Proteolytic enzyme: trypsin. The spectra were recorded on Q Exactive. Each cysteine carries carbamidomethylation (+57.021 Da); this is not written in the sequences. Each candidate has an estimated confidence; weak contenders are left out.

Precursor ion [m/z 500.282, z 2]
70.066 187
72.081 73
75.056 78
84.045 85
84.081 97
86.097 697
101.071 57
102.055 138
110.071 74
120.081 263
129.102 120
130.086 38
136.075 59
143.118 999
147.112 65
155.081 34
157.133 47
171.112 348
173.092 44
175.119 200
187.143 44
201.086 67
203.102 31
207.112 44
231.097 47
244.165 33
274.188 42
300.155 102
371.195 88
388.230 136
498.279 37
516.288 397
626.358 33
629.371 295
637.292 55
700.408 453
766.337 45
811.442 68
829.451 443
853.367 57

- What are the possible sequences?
  GIEAIQNVR, probability 0.99

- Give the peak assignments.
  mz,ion
175.12,y1
274.19,y2
388.23,y3
516.29,y4
629.37,y5
700.41,y6
829.45,y7
171.11,b2
300.16,b3
371.20,b4
498.28,y4-H2O
811.44,y7-H2O
143.12,a2
173.09,int(EA-CO)
201.09,int(EA)
72.08,V immonium
84.05,E-H2O immonium
86.10,L/I immonium
101.07,Q immonium
102.06,E immonium